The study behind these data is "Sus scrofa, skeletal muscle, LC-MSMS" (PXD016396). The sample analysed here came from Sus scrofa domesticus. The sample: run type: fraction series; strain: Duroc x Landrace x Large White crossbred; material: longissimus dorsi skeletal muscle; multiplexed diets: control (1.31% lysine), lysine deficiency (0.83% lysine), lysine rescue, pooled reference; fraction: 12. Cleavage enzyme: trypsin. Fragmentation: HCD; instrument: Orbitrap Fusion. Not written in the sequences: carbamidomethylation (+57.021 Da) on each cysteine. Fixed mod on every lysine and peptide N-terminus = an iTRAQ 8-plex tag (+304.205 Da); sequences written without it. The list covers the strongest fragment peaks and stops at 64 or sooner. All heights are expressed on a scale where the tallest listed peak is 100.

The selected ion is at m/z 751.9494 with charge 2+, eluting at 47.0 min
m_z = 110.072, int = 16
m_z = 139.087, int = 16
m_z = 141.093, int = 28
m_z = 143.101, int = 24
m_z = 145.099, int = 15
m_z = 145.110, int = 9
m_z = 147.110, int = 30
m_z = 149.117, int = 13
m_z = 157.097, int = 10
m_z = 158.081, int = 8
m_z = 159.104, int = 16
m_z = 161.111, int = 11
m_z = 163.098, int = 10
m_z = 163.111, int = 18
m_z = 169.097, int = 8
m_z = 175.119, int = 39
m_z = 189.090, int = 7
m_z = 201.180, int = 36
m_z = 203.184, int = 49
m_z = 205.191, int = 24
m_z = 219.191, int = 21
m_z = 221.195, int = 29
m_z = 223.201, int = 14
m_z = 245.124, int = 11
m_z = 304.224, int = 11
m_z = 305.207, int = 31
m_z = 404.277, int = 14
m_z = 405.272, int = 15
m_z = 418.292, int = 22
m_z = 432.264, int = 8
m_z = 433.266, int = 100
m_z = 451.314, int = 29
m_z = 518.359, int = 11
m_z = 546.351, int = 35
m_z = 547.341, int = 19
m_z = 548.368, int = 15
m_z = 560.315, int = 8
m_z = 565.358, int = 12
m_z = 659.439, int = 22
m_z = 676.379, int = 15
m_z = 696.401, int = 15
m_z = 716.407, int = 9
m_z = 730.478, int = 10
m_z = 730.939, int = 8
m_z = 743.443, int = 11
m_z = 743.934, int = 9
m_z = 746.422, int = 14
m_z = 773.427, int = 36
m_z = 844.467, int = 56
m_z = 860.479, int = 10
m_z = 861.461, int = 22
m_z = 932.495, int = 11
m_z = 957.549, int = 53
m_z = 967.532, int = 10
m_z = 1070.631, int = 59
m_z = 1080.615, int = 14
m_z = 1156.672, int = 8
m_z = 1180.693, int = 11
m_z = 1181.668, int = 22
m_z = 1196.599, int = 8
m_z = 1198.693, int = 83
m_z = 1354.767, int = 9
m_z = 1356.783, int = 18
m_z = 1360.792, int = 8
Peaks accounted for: 175.119 y1 +R, 560.315 y6, 716.407 y8 +GV, 773.427 y9 +G, 844.467 y10 +A, 957.549 y11 +L, 1070.631 y12 +L, 433.266 b1 +Q, 546.351 b2 +L, 659.439 b3 +L, 730.478 b4 +A, 245.124 y2-NH3, 405.272 a1, 518.359 a2, 743.443 precursor-NH3²⁺
Putative peptide: QLLAGGVAGAVSR
Certainty: firm, 99%
Chemical formula: C58[13C]7H115N20[15N]O19 | Explained intensity: 35% | Bonds covered: 7 of 12 | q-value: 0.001 | Residues whose order the peaks leave open: G6-V7, A8-S12